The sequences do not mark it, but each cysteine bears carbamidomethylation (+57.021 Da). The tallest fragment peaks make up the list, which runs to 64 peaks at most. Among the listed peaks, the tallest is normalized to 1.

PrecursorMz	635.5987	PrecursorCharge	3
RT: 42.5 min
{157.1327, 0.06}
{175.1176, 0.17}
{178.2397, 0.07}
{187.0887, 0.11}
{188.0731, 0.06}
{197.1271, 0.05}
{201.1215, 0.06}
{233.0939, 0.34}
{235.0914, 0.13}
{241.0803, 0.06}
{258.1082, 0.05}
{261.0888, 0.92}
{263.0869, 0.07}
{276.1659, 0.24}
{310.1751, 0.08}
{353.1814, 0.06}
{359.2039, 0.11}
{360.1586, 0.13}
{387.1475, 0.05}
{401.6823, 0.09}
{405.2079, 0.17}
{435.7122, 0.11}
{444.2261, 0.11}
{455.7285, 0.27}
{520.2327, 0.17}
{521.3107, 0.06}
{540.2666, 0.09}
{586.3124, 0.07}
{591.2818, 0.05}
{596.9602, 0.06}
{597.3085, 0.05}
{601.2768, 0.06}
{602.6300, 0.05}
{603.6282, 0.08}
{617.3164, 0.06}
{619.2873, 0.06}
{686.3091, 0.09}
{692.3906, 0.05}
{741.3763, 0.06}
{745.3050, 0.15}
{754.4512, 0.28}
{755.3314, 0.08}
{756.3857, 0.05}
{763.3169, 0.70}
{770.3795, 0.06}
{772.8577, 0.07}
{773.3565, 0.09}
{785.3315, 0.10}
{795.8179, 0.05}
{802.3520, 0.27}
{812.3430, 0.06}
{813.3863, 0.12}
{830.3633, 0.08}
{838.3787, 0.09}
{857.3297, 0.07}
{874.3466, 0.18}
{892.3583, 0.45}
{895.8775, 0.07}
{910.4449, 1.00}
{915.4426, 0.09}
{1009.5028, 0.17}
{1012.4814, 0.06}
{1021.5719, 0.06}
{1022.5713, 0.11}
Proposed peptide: MMKDIS[Phospho]NLEENDETR 0.99
Mods: phosphorylation on S6
Theoretical neutral mass: 1903.7693 Da
Matched intensity: 37%
Cleavages seen: 8 of 14
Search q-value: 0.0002
Protein: Sodium-dependent neutral amino acid transporter SLC6A17 (Slc6a17, Q8BJI1)
Order taken from the database: K3-I5, S6-L8, E10-N11
Fragment assignments:
{157.1327, 0.06} (none)
{175.1176, 0.17} (y1+)
{178.2397, 0.07} (none)
{187.0887, 0.11} (b3-H2O++)
{188.0731, 0.06} (none)
{197.1271, 0.05} (none)
{201.1215, 0.06} (none)
{233.0939, 0.34} (none)
{235.0914, 0.13} (a2+)
{241.0803, 0.06} (none)
{258.1082, 0.05} (none)
{261.0888, 0.92} (none)
{263.0869, 0.07} (b2+)
{276.1659, 0.24} (y2+)
{310.1751, 0.08} (none)
{353.1814, 0.06} (none)
{359.2039, 0.11} (none)
{360.1586, 0.13} (none)
{387.1475, 0.05} (none)
{401.6823, 0.09} (b7-H3PO4++)
{405.2079, 0.17} (y3+)
{435.7122, 0.11} (none)
{444.2261, 0.11} (none)
{455.7285, 0.27} (none)
{520.2327, 0.17} (y4+)
{521.3107, 0.06} (none)
{540.2666, 0.09} (none)
{586.3124, 0.07} (none)
{591.2818, 0.05} (none)
{596.9602, 0.06} (none)
{597.3085, 0.05} (none)
{601.2768, 0.06} (b5-H2O+)
{602.6300, 0.05} (none)
{603.6282, 0.08} (none)
{617.3164, 0.06} (none)
{619.2873, 0.06} (b5+)
{686.3091, 0.09} (none)
{692.3906, 0.05} (none)
{741.3763, 0.06} (none)
{745.3050, 0.15} (y6-H2O+)
{754.4512, 0.28} (none)
{755.3314, 0.08} (none)
{756.3857, 0.05} (none)
{763.3169, 0.70} (y6+)
{770.3795, 0.06} (none)
{772.8577, 0.07} (y13-H3PO4++)
{773.3565, 0.09} (y13-H3PO4++ isotope)
{785.3315, 0.10} (none)
{795.8179, 0.05} (none)
{802.3520, 0.27} (b7-H3PO4+)
{812.3430, 0.06} (none)
{813.3863, 0.12} (none)
{830.3633, 0.08} (none)
{838.3787, 0.09} (y14-H3PO4++)
{857.3297, 0.07} (none)
{874.3466, 0.18} (y7-H2O+)
{892.3583, 0.45} (y7+)
{895.8775, 0.07} (none)
{910.4449, 1.00} (none)
{915.4426, 0.09} (b8-H3PO4+)
{1009.5028, 0.17} (none)
{1012.4814, 0.06} (none)
{1021.5719, 0.06} (none)
{1022.5713, 0.11} (none)

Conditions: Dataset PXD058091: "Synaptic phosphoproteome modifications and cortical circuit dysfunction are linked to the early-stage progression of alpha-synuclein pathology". Sample from Mus musculus. Recorded for this sample: strain: C57; material: sensorimotor cortex homogenate; treatment: monomeric alpha-synuclein (control); time: 3 months post-injection; extract: phosphopeptide enrichment (PolyMAC). enzyme=trypsin. The mass spectrometer used was Orbitrap Fusion Lumos, with HCD as the fragmentation method.